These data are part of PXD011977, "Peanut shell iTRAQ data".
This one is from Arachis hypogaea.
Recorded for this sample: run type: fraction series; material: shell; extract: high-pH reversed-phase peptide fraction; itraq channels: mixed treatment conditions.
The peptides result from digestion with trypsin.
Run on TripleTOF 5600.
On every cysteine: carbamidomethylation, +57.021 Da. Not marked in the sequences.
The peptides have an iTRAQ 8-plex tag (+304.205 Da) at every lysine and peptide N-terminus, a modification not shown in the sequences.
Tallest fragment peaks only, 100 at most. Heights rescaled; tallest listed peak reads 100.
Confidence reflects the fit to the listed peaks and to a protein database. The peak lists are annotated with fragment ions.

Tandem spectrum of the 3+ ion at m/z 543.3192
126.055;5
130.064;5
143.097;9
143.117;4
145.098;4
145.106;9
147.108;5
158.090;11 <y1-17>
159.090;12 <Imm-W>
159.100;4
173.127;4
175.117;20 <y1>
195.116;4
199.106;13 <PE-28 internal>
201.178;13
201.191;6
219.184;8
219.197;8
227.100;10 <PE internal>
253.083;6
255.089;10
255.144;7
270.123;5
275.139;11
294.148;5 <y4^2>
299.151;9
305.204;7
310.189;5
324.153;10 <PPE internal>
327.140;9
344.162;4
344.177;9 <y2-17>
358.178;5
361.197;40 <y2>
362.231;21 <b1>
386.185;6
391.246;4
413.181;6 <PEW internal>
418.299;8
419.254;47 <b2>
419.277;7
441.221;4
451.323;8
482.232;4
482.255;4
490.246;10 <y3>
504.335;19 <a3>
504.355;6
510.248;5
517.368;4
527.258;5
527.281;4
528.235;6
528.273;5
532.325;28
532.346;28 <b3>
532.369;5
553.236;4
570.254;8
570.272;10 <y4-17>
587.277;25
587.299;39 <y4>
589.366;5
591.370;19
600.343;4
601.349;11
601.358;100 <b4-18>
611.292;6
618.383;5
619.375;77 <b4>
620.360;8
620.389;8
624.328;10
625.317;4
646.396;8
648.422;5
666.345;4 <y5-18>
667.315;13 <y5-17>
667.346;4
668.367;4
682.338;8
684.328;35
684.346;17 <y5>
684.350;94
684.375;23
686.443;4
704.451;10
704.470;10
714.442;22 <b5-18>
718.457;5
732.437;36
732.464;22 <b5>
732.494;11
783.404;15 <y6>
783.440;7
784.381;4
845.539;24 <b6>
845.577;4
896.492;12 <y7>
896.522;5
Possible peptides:
- GGLSILVPPEWR (prob. 0.99)
Molecular formula: C69[13C]7H122N19[15N]O19 | Precursor mass error: -2.6 ppm | Share of listed intensity explained: 48% | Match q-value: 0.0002 | Order not shown by the fragments: none